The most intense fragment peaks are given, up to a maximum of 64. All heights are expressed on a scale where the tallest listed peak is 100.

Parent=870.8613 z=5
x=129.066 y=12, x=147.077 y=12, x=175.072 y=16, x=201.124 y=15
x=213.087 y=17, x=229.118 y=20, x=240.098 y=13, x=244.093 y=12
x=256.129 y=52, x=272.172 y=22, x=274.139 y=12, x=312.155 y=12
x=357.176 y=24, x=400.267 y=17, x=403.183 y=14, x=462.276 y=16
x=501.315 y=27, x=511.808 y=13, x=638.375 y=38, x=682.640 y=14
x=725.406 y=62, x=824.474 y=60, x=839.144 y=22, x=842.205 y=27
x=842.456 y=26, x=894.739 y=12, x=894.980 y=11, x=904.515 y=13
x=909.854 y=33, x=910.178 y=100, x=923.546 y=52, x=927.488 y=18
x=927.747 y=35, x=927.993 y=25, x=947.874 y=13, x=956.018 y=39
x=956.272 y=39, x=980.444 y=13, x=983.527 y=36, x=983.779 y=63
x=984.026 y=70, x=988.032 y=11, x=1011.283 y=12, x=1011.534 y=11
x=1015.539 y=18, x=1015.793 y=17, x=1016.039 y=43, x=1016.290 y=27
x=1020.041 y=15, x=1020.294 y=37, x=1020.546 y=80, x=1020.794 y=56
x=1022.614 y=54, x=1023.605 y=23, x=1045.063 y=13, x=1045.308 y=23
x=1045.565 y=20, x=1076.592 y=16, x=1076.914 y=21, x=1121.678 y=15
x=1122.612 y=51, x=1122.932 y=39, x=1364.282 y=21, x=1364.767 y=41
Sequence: SSVEQLDQVHGSNEIPDVYIVERLFSSSLVVVVSHTKPR
Certainty: good, 90%
Other contenders: none close
PTMs: none
Molecular formula: C192H309N53O62
Theoretical neutral mass: 4349.2656 Da
Cleavages seen: 15 of 38
Precursor neutral mass: 4349.270 Da
Residues the ladder does not order: Q5-H10, G11-I15, P16-D17, V18-L29, P38-R39
Peak labels:
147.077	a2
175.072	b2
256.129	b3-H2O
272.172	y2
274.139	b3
312.155	int PDV
357.176	int VEQ
400.267	y3
403.183	b4
462.276	y8 2+
501.315	y4
511.808	y9 2+
638.375	y5
725.406	y6
824.474	y7
839.144	y22 3+
909.854	y24 3+
923.546	y8
1022.614	y9
1076.592	y29 3+
1121.678	y10
1364.282	y24 2+

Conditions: Biological source: Homo sapiens. Spectra were acquired by HCD fragmentation.